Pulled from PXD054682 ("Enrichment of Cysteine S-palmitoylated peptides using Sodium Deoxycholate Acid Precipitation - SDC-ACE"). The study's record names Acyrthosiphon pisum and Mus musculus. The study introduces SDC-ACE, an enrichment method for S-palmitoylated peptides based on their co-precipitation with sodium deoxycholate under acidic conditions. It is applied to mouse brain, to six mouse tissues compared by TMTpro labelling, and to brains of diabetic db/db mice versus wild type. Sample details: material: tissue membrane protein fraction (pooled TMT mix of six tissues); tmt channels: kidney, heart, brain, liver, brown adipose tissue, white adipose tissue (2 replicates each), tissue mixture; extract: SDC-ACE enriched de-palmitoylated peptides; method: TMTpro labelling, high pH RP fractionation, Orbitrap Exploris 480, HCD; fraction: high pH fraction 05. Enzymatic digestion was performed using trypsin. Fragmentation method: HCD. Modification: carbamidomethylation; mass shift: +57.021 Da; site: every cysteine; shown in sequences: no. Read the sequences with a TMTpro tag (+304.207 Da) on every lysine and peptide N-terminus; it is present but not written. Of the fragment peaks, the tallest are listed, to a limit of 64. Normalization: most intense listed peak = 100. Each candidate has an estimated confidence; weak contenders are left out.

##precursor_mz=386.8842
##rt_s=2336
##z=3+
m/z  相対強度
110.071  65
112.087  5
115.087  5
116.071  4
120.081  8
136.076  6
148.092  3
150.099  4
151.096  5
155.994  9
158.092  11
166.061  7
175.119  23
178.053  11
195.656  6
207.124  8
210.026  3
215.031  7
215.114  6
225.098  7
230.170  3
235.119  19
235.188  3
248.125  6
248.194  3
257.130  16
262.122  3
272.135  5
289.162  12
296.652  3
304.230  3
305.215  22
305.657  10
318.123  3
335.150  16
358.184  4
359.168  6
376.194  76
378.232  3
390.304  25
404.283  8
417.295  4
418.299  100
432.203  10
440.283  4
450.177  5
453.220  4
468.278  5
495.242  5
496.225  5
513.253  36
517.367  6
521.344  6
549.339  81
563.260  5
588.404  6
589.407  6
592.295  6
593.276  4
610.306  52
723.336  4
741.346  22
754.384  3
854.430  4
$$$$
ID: IMPHSGGR
Reliability: secure
Modifications: only the fixed ones; Monoisotopic mass: 1157.6300 Da; Explained intensity: 78%; Bond coverage: 6 of 7; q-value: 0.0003; Protein: Protein mono-ADP-ribosyltransferase PARP3 (Parp3, Q3ULW8); Location: 401-408; Protein's organism: Mus musculus; Residues the ladder does not order: none
Ion assignments: 110.071 -> imm(H) | 112.087 -> imm(R-NH3) | 158.092 -> y1-NH3 | 175.119 -> y1 | 207.124 -> internal-PH-CO | 215.114 -> y2-NH3 | 225.098 -> internal-HS | 235.119 -> internal-PH | 248.125 -> y5-H2O++ | 257.130 -> y5++ | 272.135 -> y3-NH3 | 289.162 -> y3 | 296.652 -> y6-H2O++ | 305.215 -> cleaved tag | 305.657 -> y6++ | 358.184 -> y4-H2O | 359.168 -> y4-NH3 | 376.194 -> y4 | 390.304 -> a1 | 418.299 -> b1 | 495.242 -> y5-H2O | 496.225 -> y5-NH3 | 513.253 -> y5 | 521.344 -> a2 | 549.339 -> b2 | 592.295 -> y6-H2O | 593.276 -> y6-NH3 | 610.306 -> y6 | 723.336 -> y7-H2O | 741.346 -> y7